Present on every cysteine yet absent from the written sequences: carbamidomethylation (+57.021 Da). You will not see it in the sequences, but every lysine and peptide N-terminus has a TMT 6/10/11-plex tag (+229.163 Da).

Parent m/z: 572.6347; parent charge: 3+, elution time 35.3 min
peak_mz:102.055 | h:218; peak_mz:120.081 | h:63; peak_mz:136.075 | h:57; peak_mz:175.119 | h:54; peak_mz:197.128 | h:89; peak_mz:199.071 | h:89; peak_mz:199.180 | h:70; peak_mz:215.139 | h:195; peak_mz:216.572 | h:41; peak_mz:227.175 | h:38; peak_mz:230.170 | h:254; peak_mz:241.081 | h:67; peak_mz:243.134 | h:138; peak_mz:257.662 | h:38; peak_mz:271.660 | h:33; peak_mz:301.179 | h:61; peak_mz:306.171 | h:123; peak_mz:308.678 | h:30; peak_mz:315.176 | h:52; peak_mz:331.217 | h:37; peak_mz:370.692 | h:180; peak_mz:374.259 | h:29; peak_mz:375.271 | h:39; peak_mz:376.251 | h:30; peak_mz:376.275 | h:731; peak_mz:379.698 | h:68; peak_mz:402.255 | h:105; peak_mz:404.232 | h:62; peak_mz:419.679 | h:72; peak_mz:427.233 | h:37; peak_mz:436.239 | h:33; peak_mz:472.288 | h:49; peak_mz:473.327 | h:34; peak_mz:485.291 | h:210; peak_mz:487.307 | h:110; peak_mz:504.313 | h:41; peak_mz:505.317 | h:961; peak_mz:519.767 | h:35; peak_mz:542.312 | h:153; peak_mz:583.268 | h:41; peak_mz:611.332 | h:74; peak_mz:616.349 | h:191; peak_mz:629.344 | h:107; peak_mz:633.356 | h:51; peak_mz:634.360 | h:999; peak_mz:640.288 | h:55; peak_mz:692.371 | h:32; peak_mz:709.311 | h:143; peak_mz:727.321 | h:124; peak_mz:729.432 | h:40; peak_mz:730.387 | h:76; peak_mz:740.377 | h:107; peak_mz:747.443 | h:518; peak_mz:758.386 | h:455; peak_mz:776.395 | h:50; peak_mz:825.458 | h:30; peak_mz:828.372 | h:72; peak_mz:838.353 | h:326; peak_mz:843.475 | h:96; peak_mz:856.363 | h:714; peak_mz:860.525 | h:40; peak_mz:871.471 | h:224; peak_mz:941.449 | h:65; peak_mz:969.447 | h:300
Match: TAT(ph)GSEILEEK
P(correct): 0.99
Molecular formula: C65[13C]8H125N14[15N]2O28P | Intensity explained: 80% | Bond coverage: 10 of 10 | Source protein: Intermembrane lipid transfer protein VPS13C isoform X1 (vps13c, A0A8M9P9K9) | Order taken from the database: none
Annotation:
mz,ion
634.360,y3
505.317,y2
376.275,y1
856.363,b6
747.443,y4
758.386,b6-H3PO4
838.353,b6-H2O
969.447,b7
230.170,whole tag
871.471,b7-H3PO4
102.055,immonium E
485.291,b3-H3PO4
215.139,EI-CO internal
616.349,y3-H2O
542.312,b4-H3PO4
709.311,b5-H2O
243.134,EI internal
727.321,b5
487.307,y2-H2O
629.344,b5-H3PO4
402.255,b2
828.372,a6
199.180,IL-CO internal
941.449,a7
640.288,b4
583.268,b3
729.432,y4-H2O
860.525,y5
227.175,IL internal
331.217,b1
308.678,y3-H2O^2+
374.259,a2

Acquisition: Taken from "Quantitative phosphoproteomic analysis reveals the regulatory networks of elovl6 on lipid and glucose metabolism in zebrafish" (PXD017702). Sample from Danio rerio. Experimental condition: material: liver; extract: IMAC phosphopeptide enrichment; tmt mix: wild type and elovl6 knockout livers. The digestion used trypsin. MS2 spectra: HCD, acquired on Q Exactive Plus.